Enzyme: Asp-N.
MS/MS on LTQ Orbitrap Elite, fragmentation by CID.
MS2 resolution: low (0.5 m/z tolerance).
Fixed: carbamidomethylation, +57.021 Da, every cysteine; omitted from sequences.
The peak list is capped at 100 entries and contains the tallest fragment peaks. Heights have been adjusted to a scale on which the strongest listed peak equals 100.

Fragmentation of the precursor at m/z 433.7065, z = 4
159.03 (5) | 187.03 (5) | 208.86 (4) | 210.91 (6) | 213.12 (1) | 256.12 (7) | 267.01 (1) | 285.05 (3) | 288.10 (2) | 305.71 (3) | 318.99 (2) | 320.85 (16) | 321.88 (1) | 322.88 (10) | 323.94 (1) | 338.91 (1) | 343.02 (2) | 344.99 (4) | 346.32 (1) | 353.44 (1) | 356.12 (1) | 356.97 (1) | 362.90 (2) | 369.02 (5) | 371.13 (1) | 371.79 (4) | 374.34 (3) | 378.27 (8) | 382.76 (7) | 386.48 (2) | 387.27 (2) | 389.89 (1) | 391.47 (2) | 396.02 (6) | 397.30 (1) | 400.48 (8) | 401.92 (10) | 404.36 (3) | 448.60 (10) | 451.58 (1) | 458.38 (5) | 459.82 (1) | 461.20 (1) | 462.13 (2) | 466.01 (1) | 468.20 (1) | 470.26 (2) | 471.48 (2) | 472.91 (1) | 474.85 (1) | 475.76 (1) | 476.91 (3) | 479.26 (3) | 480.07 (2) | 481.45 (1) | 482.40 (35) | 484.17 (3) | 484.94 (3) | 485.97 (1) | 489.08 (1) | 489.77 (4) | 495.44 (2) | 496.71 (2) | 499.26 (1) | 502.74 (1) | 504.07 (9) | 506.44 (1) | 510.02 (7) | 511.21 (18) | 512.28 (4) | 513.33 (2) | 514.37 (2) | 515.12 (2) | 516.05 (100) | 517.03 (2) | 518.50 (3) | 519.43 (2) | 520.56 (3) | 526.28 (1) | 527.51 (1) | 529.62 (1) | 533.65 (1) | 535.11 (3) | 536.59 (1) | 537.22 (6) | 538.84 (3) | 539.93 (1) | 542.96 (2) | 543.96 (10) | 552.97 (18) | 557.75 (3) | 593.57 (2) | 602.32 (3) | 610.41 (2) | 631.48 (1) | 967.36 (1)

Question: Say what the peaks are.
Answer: 285.05 y2, 511.21 y4, 482.40 y13(3+), 516.05 y14(3+), 187.03 b2, 288.10 b3, 552.97 b11-H2O(2+), 159.03 a2, 448.60 y12(3+) or b9-H2O(2+), 512.28 y4+i

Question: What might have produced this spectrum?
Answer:
* DATTSRANPAHVPEEH [0.99]